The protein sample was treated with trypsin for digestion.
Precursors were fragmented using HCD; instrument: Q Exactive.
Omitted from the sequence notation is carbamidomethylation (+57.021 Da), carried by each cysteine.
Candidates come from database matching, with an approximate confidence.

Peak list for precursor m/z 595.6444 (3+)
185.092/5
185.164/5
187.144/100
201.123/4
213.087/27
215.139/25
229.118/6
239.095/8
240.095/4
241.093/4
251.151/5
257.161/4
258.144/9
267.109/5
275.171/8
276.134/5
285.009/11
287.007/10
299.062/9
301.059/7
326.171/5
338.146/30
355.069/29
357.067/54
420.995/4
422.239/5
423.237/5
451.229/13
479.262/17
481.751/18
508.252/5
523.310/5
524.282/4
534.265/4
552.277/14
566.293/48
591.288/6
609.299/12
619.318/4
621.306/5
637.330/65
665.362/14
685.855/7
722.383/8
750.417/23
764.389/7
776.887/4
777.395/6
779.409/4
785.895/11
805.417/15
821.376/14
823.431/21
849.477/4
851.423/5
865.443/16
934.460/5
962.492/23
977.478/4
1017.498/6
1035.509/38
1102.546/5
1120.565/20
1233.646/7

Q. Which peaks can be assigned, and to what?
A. 185.092 -> int. PD-CO | 187.144 -> a2 | 201.123 -> int. DI-CO | 213.087 -> int. PD | 215.139 -> b2 | 229.118 -> int. DI | 251.151 -> int. HI | 257.161 -> y2-H2O | 258.144 -> y2-NH3 | 267.109 -> int. EH | 275.171 -> y2 | 276.134 -> int. FQ | 326.171 -> int. PDI | 338.146 -> int. AEH | 422.239 -> y3 | 451.229 -> int. LAEH | 479.262 -> y4 | 481.751 -> y9(2+) | 524.282 -> a5 | 534.265 -> b5-H2O | 552.277 -> b5 | 566.293 -> y5 | 619.318 -> y6-H2O | 637.330 -> y6 | 665.362 -> b6 | 685.855 -> y13(2+) | 722.383 -> b7 | 750.417 -> y7 | 776.887 -> y15-H2O(2+) | 777.395 -> y15-H2O(2+)+i | 785.895 -> y15(2+) | 805.417 -> b8-H2O | 823.431 -> b8 | 865.443 -> y8 | 962.492 -> y9 | 1017.498 -> b10-H2O | 1035.509 -> b10 | 1102.546 -> y11-H2O | 1120.565 -> y11 | 1233.646 -> y12

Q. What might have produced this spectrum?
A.
1. TLAEHIGTPDIASGFQK (prob. 99%)

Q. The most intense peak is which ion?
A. m/z 187.144 corresponds to a2, i.e. the first 2 residues (TL), charge 1+, minus CO.